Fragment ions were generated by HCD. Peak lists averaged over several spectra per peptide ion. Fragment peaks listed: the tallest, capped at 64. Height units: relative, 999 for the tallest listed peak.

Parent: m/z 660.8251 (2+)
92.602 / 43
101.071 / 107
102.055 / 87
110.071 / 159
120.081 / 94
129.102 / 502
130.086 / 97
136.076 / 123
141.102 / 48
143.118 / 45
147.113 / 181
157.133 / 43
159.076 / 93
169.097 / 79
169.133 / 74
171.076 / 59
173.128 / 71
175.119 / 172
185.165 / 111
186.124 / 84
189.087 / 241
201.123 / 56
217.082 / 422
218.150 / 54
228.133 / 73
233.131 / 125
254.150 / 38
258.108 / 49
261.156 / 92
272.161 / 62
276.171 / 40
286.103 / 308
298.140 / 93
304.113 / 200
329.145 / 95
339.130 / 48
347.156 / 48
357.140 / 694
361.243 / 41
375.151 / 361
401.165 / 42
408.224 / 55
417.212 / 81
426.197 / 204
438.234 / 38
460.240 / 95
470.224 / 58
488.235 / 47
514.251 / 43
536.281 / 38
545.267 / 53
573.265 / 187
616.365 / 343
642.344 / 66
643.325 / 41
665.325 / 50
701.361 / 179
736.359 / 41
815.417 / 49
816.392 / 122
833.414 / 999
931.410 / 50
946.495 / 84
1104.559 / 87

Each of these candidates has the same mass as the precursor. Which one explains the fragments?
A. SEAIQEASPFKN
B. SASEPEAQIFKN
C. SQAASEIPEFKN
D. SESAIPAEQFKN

(D)

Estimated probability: 99%
Peak annotations:
ion	m/z
imm Q	101.071
imm E	102.055
imm F	120.081
int. PA-28	141.102
int. SA	159.076
int. PA	169.097
a2	189.087
b2	217.082
int. SAI-18	254.150
int. EQ	258.108
y2	261.156
int. SAI	272.161
int. FK	276.171
b3-18	286.103
int. PAE	298.140
b3	304.113
int. AEQ	329.145
a4	347.156
b4-18	357.140
b4	375.151
y3	408.224
y7^2	417.212
int. PAEQ	426.197
a5	460.240
b5-18	470.224
b5	488.235
y4	536.281
int. PAEQF	573.265
y5	665.325
int. PAEQFK	701.361
y6	736.359
y7-17	816.392
y7	833.414
y8	946.495
y10	1104.559